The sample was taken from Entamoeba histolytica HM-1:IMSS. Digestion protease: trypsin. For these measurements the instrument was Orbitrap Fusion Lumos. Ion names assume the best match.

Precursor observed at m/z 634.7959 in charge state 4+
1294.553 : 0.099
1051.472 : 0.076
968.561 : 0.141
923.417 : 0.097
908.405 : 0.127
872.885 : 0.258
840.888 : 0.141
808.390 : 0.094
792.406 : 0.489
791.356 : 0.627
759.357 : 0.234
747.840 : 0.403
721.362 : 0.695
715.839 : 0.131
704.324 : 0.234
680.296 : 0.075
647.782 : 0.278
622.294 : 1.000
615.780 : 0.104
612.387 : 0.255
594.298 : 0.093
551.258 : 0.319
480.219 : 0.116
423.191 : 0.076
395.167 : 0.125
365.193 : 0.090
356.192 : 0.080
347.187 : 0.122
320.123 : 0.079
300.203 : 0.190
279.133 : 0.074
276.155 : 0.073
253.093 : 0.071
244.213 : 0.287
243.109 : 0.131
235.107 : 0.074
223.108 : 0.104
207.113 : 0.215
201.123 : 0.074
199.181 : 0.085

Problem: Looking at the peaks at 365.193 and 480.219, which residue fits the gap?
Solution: The residue matching the gap of 115.026 is aspartate (D), residue mass 115.027.

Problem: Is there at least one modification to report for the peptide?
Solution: The answer is yes: oxidation on M20.

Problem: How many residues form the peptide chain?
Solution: 22 residues.

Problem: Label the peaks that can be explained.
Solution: 276.155 [y2 +EK], 423.191 [y3 +M[Oxidation]], 680.296 [y5 +QE], 808.390 [y6 +K], 923.417 [y7 +D], 1051.472 [y8 +Q], 1294.553 [y10 +NE], 647.782 [y10(2+)], 704.324 [y11(2+) +L], 747.840 [y12(2+) +S], 791.356 [y13(2+) +S], 872.885 [y14(2+) +Y], 908.405 [y15(2+) +A], 365.193 [b3 +NIH], 480.219 [b4 +D], 551.258 [b5 +A], 622.294 [b6 +A], 721.362 [b7 +V], 792.406 [b8 +A], 615.780 [y10-CH4SO(2+)], 715.839 [y12-CH4SO(2+)], 759.357 [y13-CH4SO(2+)], 840.888 [y14-CH4SO(2+)], 594.298 [a6], 201.123 [internal SL], 207.113 [internal AY-CO], 235.107 [internal AY], 253.093 [internal HD], 395.167 [internal HDAA]

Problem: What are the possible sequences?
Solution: NIHDAAVAYSSLNEQDKQEM[Oxidation]EK
Confidence in the match: 99%

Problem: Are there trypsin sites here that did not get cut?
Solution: Count: 1. Location: after K17.

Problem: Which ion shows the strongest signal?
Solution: m/z 622.294 represents b6, namely the first 6 residues (NIHDAA), charge 1+.

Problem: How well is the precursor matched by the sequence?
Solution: Error -0.1 ppm vs. calculated m/z 634.7960.

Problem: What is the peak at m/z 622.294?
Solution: The peak at m/z 622.294 is b6: the first 6 residues (NIHDAA), charge 1+.